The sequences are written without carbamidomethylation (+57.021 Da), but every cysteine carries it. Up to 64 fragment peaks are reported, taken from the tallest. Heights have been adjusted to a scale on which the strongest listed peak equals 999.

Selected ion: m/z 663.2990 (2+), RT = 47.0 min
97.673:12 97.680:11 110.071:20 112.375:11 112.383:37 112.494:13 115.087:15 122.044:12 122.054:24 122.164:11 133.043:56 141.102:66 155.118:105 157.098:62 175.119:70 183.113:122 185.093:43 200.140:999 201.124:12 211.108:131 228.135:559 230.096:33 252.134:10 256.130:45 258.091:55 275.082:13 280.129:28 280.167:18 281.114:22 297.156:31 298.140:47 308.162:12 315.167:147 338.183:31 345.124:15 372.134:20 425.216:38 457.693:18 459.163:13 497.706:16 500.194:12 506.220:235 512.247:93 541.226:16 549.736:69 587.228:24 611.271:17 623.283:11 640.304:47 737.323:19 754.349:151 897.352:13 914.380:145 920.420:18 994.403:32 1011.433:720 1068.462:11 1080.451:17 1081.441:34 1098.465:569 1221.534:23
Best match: NISPCNQSSYR (very strong, 99%)
Error: +0.3 ppm; Backbone bonds with an ion: 9 of 10; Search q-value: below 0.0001; Protein: Uncharacterized protein (LtaPh_3654300, A0A640KW84); Observed mass: 1324.583 Da
Ion assignments: 175.119: y1, 338.183: y2, 425.216: y3, 512.247: y4, 640.304: y5, 754.349: y6, 914.380: y7, 457.693: y7++, 1011.433: y8, 506.220: y8++, 1098.465: y9, 549.736: y9++, 228.135: b2, 315.167: b3, 623.283: y5-NH3, 737.323: y6-NH3, 897.352: y7-NH3, 994.403: y8-NH3, 497.706: y8-NH3++, 1080.451: y9-H2O, 1081.441: y9-NH3, 541.226: y9-NH3++, 211.108: b2-NH3, 297.156: b3-H2O, 298.140: b3-NH3, 200.140: a2, 157.098: int(SP-CO), 183.113: int(IS-H2O), 185.093: int(SP), 201.124: int(IS), 230.096: int(PC-CO), 258.091: int(PC), 275.082: int(CN), 345.124: int(SPC), 372.134: int(PCN), 459.163: int(SPCN), 500.194: int(PCNQ), 587.228: int(PCNQS), 133.043: immonium C(cam)

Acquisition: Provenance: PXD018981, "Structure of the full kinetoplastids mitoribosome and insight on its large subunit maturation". The study covers Leishmania tarentolae and Trypanosoma cruzi cruzi. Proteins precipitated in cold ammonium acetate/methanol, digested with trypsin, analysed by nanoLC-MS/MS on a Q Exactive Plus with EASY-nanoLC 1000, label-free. The protease here was trypsin. Ion dissociation was performed by HCD.